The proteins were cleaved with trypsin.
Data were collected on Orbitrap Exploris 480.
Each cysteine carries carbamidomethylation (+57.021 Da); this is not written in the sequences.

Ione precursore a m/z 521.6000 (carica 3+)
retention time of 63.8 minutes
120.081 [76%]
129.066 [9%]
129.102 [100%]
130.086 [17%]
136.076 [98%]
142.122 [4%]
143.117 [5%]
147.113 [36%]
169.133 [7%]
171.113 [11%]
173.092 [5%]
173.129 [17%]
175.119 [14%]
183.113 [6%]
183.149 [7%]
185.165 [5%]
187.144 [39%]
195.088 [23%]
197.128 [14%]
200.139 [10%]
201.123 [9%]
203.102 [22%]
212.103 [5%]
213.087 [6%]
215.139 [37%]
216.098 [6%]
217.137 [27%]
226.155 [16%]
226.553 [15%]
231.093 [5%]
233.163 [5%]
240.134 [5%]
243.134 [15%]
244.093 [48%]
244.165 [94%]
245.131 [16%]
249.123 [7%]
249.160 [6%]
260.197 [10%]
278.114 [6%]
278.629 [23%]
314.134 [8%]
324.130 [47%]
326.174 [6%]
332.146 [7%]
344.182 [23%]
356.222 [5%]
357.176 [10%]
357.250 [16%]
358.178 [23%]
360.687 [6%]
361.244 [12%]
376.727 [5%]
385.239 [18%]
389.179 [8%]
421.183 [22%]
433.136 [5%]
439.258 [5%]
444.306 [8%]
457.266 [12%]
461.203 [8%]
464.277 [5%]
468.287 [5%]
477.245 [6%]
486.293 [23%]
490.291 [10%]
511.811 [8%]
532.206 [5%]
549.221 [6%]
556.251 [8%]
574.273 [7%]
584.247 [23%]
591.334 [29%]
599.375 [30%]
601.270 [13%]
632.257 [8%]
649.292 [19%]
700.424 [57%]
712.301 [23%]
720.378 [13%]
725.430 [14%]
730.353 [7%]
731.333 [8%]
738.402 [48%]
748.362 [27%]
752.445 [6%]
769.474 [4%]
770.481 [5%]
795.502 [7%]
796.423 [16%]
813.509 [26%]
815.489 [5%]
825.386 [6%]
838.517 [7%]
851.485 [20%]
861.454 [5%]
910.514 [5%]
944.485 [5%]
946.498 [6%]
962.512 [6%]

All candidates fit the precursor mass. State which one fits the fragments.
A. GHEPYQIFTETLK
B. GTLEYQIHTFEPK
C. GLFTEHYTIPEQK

Candidate A, GHEPYQIFTETLK. Matched b and y ions by option: 13 for A, 2 for B and 2 for C.

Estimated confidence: 99%
Annotation:
147.113,y1
260.197,y2
361.244,y3
490.291,y4
591.334,y5
738.402,y6
851.485,y7
195.088,b2
324.130,b3
421.183,b4
584.247,b5
712.301,b6
825.386,b7
129.102,y1-H2O
130.086,y1-NH3
962.512,y8-NH3
556.251,a5
314.134,int. TET-H2O
326.174,int. ETL-H2O
332.146,int. TET
344.182,int. ETL
389.179,int. PYQ
120.081,imm F
136.076,imm Y